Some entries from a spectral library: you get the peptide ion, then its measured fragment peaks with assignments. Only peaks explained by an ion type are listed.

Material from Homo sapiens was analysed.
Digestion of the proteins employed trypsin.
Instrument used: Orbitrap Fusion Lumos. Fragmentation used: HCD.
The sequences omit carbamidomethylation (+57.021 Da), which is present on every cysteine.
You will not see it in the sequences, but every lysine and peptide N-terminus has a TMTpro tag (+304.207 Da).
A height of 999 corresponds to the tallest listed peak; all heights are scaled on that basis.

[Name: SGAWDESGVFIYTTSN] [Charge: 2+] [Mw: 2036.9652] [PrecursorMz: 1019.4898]
120.081 | 334 [imm. F] / 136.076 | 192 [imm. Y] / 203.066 | 118 [y2-NH3] / 220.093 | 447 [y2] / 245.077 | 123 [int(DE)] / 303.130 | 108 [y3-H2O] / 321.141 | 179 [y3] / 392.247 | 126 [b1]
422.188 | 109 [y4] / 520.305 | 401 [b3] / 706.385 | 323 [b4] / 821.411 | 549 [b5] / 950.454 | 317 [b6] / 1037.487 | 179 [b7] / 1076.496 | 122 [b8-H2O] / 1094.507 | 999 [b8]
1165.580 | 159 [a9] / 1193.576 | 675 [b9] / 1194.578 | 894 [b9 M+1] / 1340.643 | 480 [b10]
Confidence in the match: 0.99

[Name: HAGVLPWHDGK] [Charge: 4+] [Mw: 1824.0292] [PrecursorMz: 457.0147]
110.071 | 845 [imm. H] / 159.092 | 134 [imm. W] / 221.640 | 860 [b1++] / 253.093 | 130 [int(HD)] / 256.144 | 270 [int(PW-CO)] / 257.159 | 249 [b2++] / 284.139 | 153 [int(PW)] / 285.670 | 999 [b3++]
305.214 | 252 [intact tag] / 335.204 | 550 [b4++] / 380.717 | 516 [y4++] / 391.746 | 258 [b5++] / 414.279 | 161 [a1] / 442.273 | 587 [b1] / 451.320 | 94 [y1] / 508.342 | 554 [y2]
522.283 | 270 [y6++] / 570.332 | 307 [b3] / 623.368 | 733 [y3] / 669.400 | 204 [b4] / 760.427 | 297 [y4] / 782.484 | 164 [b5] / 946.509 | 100 [y5]
Confidence in the match: 0.99

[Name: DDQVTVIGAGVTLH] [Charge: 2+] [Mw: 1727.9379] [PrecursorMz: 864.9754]
110.071 | 229 [imm. H] / 156.077 | 999 [y1] / 251.150 | 62 [y2-H2O] / 269.161 | 263 [y2] / 370.208 | 232 [y3] / 420.242 | 96 [b1] / 526.298 | 89 [y5] / 535.269 | 203 [b2]
597.336 | 50 [y6] / 654.357 | 169 [y7] / 663.327 | 218 [b3] / 734.401 | 63 [a4] / 762.395 | 358 [b4] / 767.441 | 84 [y8] / 845.433 | 264 [b5-H2O] / 934.517 | 75 [a6]
944.500 | 245 [b6-H2O] / 962.511 | 606 [b6] / 967.556 | 55 [y10] / 1075.595 | 506 [b7] / 1132.616 | 183 [b8] / 1203.652 | 168 [b9] / 1260.674 | 210 [b10] / 1359.743 | 108 [b11]
1442.779 | 71 [b12-H2O] / 1460.789 | 69 [b12]
Confidence in the match: 0.99